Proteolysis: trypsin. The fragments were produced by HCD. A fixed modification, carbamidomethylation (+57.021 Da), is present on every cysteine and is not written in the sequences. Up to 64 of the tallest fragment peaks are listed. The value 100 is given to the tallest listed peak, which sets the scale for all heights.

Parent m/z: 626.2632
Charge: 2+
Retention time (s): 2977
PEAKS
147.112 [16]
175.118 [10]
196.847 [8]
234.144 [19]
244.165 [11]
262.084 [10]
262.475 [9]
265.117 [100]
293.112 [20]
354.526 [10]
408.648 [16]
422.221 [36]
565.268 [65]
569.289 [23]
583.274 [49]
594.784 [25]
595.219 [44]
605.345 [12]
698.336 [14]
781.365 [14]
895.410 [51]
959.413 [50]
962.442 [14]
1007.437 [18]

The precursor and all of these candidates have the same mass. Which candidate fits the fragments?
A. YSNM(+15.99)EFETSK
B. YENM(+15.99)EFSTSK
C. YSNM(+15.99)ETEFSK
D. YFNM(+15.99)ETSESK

Best fit: B
Matched b and y ions by option: 2 for A, 7 for B, 2 for C and 2 for D.

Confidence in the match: firm, 99%
Fragment assignments:
- y1, 147.112
- y2, 234.144
- internal-NM(+15.99), 262.084
- a2, 265.117
- b2, 293.112
- y4, 422.221
- y5, 569.289
- y6, 698.336
- y7-CH4SO, 781.365
- y8-CH4SO, 895.410
- y8, 959.413